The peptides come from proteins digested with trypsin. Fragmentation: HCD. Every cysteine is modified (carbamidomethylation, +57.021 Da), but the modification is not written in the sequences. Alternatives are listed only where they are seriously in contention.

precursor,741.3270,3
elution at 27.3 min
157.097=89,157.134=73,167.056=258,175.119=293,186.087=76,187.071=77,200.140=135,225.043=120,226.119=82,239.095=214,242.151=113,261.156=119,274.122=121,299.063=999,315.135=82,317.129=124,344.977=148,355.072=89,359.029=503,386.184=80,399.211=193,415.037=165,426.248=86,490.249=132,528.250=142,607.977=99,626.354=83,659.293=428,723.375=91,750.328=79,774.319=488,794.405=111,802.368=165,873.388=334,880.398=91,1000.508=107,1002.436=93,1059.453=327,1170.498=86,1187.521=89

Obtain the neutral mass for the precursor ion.
With 1.00728 as the proton mass, (m/z − 1.00728) × 3 = 2220.959 Da.

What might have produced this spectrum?
(carb)-LCFKENAEQGEVDMESHR
Assignment confidence: confident, 99%

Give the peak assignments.
y6 774.319, y5 659.293, y7 873.388, y9 1059.453, y1 175.119, y3 399.211, y4 528.250, b2 317.129, y8 1002.436, y10 1187.521, b1 157.097, y10-NH3 1170.498

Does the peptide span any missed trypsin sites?
The sequence shows 1: after K4.

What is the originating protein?
CD99 antigen (CD99, P14209), residues 153 to 170.

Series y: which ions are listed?
y1, y3, y4, y5, y6, y7, y8, y9 and y10.